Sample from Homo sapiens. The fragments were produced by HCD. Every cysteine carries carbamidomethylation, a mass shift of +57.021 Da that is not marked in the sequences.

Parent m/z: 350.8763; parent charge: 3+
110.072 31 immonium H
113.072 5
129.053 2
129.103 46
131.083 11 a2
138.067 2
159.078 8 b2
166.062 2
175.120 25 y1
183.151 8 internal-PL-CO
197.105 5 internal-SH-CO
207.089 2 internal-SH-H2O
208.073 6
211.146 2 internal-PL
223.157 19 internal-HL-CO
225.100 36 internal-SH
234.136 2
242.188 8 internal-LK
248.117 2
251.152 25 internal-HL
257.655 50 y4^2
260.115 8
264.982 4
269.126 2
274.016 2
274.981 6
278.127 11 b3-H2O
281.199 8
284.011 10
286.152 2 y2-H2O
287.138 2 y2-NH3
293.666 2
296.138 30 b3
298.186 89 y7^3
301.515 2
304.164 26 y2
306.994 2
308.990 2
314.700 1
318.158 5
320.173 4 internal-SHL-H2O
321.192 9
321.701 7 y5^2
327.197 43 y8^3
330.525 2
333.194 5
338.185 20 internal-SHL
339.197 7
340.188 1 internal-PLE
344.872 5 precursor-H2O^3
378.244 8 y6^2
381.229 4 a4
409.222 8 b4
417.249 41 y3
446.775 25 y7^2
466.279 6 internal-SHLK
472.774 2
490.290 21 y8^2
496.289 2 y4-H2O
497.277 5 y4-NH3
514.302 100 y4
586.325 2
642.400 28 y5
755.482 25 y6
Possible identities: {"ASHLKPLER": "confident, 99%"}
Chemical formula: C46H79N15O13; Monoisotopic mass: 1049.5982 Da; Error: +8.4 ppm; Matched intensity: 84%; Bond coverage: 8 of 8; From protein: Dynein axonemal assembly factor 19 (DNAAF19, Q8IW40); Species: Homo sapiens; Measured neutral mass: 1049.607 Da